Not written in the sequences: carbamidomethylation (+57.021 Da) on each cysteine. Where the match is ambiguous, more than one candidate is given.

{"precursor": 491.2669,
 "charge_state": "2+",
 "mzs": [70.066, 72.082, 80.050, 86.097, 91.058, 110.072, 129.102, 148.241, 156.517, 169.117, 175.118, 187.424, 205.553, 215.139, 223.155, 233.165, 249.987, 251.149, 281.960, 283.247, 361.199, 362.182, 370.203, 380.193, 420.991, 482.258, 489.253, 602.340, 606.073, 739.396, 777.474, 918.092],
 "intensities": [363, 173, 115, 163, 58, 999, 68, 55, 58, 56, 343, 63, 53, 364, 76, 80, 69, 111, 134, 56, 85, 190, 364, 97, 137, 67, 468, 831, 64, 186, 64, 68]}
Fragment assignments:
y1 175.12
y2 361.20
y3 489.25
y4 602.34
y5 739.40
y5^2+ 370.20
b3 380.19
b3-18 362.18
a2 215.14
parent-18^2+ 482.26
internal LH-28 223.16
internal LH 251.15
imm(L/I) 86.10
imm(H) 110.07
Shortlist:
1. ELHLQWR | 0.99
Modified residues: none
Formula: C45H68N14O11
Monoisotopic mass: 980.5192 Da
Explained intensity: 71%
Cleavages seen: 5 of 6
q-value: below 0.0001
Protein match: Nitrogen regulatory protein P-II (glnB, A0A060HHF7)
Location: 41-47
Residues whose order the peaks leave open: E1-L2

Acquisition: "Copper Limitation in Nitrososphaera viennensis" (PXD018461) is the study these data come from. Origin (species): Nitrososphaera viennensis EN76. The sample: strain: EN76; material: cells; treatment: copper limitation (TETA chelator); time: 13 days; extract: TRIzol protein extract. Enzymatic digestion was performed using trypsin. The mass spectrometer used for acquisition was Q Exactive Plus. The software merged each recognised isotope cluster into one peak at charge 1.